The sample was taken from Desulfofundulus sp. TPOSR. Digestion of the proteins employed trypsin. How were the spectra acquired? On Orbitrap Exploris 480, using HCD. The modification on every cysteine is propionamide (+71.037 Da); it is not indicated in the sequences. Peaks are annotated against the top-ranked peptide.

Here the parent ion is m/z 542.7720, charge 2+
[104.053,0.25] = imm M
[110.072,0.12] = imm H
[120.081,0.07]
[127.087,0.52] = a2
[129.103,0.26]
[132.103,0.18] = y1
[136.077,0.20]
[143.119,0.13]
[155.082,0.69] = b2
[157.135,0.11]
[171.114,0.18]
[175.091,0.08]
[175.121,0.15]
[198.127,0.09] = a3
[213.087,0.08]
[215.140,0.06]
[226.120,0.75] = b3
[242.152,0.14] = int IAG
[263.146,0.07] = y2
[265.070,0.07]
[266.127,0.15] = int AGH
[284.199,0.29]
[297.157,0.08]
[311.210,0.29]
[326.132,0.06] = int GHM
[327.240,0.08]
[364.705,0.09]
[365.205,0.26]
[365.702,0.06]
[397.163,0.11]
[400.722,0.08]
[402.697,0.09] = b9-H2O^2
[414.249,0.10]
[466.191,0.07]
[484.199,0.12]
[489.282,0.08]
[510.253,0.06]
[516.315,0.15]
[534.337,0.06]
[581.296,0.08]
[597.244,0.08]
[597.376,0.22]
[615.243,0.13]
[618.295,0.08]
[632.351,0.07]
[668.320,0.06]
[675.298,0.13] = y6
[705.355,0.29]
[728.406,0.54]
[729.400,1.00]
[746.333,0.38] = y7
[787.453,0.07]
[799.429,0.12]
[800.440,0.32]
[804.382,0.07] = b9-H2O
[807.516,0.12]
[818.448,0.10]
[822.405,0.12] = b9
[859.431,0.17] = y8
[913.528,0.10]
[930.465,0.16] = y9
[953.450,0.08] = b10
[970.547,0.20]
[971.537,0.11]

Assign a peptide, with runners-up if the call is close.
GPAIAGHMSML
Certainty: 0.99

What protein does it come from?
4Fe-4S dicluster domain-containing protein (SAMN02745219_03545, A0A1M6MWH4, Desulfofundulus thermosubterraneus), residues 40 to 50.

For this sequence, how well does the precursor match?
By calculation the m/z is 542.7675, which means an error of +8.2 ppm.

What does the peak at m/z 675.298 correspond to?
The peak at m/z 675.298 comes from y6, that is, the last 6 residues (GHMSML), charge 1+.

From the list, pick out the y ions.
y1, y2, y6, y7, y8 and y9.